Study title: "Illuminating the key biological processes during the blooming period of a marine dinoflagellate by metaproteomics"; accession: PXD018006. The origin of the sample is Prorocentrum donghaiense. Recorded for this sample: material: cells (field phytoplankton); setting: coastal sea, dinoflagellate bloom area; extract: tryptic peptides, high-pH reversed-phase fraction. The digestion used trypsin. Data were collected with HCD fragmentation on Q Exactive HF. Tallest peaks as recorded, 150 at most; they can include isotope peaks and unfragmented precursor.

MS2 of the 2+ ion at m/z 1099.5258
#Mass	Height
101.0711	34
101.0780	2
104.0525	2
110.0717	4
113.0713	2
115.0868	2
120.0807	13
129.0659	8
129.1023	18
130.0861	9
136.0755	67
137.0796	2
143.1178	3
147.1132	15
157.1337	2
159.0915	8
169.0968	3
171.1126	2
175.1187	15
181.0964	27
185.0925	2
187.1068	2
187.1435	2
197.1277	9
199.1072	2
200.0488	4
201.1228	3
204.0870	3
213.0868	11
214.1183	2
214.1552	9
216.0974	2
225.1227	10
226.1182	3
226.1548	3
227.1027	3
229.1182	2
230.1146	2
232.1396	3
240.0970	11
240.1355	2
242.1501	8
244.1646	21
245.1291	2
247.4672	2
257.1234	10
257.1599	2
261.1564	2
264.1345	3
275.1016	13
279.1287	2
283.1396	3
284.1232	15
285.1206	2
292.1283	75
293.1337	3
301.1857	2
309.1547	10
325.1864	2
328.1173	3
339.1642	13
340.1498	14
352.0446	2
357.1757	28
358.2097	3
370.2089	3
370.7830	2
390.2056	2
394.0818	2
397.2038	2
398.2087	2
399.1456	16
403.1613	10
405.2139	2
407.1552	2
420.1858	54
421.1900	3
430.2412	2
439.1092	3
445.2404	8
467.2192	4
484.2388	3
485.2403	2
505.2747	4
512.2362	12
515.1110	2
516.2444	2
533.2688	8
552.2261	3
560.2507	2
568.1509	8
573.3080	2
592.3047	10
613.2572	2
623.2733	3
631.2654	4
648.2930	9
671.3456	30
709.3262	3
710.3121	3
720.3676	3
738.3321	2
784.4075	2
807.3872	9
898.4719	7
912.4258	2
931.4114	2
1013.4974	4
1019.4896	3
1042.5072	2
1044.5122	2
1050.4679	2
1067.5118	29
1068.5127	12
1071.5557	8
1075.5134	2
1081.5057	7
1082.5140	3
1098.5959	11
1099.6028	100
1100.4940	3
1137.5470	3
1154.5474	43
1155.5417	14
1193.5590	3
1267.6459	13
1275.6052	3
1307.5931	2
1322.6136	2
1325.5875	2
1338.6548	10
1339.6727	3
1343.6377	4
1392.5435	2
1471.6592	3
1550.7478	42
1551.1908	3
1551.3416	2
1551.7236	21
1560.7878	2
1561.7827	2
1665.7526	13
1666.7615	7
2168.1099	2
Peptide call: YQQIDPDAISPYSQFSNPK 99%
Modified residues: none
Molecular formula: C99H144N24O33
Matched intensity: 57%
Measured neutral mass: 2197.037 Da
Peptide ends: one end was not made by the enzyme
Residues the ladder does not order: Y1-Q2, P6-D7, P11-Y12
Annotated peaks: 147.1132 y1, 244.1646 y2, 358.2097 y3, 445.2404 y4, 592.3047 y5, 720.3676 y6, 807.3872 y7, 1067.5118 y9, 1154.5474 y10, 1267.6459 y11, 1338.6548 y12, 1550.7478 y14, 1665.7526 y15, 292.1283 b2, 420.1858 b3, 533.2688 b4, 648.2930 b5, 931.4114 b8, 1044.5122 b9, 129.1023 y1-H2O, 130.0861 y1-NH3, 226.1548 y2-H2O, 1050.4679 y9-NH3, 275.1016 b2-NH3, 403.1613 b3-NH3, 516.2444 b4-NH3, 631.2654 b5-NH3, 264.1345 a2, 505.2747 a4, 185.0925 int SP, 201.1228 int IS, 213.0868 int DP, 214.1552 int QI-CO, 216.0974 int SQ, 229.1182 int ID, 242.1501 int QI, 257.1234 int QQ, 284.1232 int PDA, 357.1757 int QID, 370.2089 int QQI, 397.2038 int PDAI, 484.2388 int PDAIS, 710.3121 int PYSQFS, 101.0711 imm(Q), 120.0807 imm(F), 136.0755 imm(Y), 137.0796 imm(Y)+i, 293.1337 b2+i, 421.1900 b3+i, 485.2403 int PDAIS+i, 1068.5127 y9+i, 1155.5417 y10+i, 1666.7615 y15+i